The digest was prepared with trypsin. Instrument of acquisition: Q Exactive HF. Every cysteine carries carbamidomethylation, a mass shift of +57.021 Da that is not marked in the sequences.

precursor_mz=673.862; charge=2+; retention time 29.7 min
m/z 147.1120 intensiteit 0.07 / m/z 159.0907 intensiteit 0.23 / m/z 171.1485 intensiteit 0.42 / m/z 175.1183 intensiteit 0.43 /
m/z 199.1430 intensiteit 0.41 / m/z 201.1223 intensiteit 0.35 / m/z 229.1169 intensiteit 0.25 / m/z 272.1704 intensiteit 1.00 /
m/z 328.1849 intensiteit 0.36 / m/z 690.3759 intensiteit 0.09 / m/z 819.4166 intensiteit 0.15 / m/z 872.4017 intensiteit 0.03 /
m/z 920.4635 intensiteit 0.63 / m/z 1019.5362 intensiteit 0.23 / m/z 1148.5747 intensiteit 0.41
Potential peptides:
1. VVEVTETDVVTR 99%
Elemental formula: C57H99N15O22; Share of listed intensity explained: 74%; Bond coverage: 6 of 11; Precursor neutral mass: 1345.709 Da
Peak assignments:
175.12: y1
690.38: y6
819.42: y7
920.46: y8
1019.54: y9
1148.57: y10
199.14: b2
328.18: b3
171.15: a2
201.12: internal VT
229.12: internal VE